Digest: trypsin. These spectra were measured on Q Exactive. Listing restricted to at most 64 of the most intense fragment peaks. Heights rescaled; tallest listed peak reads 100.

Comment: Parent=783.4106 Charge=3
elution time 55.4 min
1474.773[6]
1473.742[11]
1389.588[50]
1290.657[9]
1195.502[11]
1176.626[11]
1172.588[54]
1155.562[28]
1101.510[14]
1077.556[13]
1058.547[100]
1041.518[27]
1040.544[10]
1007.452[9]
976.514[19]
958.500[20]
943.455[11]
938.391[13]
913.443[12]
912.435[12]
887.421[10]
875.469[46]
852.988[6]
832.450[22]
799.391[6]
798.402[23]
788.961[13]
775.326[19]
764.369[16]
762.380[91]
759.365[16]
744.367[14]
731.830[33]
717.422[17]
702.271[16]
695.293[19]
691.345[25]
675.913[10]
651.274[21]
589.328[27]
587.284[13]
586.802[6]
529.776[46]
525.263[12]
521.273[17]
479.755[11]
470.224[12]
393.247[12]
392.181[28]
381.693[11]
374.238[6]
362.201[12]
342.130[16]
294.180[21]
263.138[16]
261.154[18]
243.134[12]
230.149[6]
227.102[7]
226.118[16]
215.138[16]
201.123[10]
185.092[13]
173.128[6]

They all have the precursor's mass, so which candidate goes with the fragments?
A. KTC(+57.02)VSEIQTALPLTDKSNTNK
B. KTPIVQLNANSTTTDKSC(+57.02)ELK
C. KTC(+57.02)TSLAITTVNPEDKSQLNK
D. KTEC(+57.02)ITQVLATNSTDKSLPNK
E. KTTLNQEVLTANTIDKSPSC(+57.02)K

C fits best.

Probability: 0.99
Annotated peaks:
y2+ 261.154
y3+ 374.238
y5+ 589.328
y6+ 717.422
y7+ 832.450
y9+ 1058.547
y9++ 529.776
y10+ 1172.588
y10++ 586.802
y13+ 1473.742
b2+ 230.149
b6+ 691.345
b7+ 762.380
b7++ 381.693
b8+ 875.469
b9+ 976.514
b10+ 1077.556
b11+ 1176.626
b12+ 1290.657
y9-H2O+ 1040.544
y9-NH3+ 1041.518
y10-NH3+ 1155.562
b7-H2O+ 744.367
b9-H2O+ 958.500
b9-H2O++ 479.755
internal-SL-CO 173.128
internal-SL 201.123
internal-IT 215.138
internal-PE 227.102
internal-PED 342.130
internal-PEDK 470.224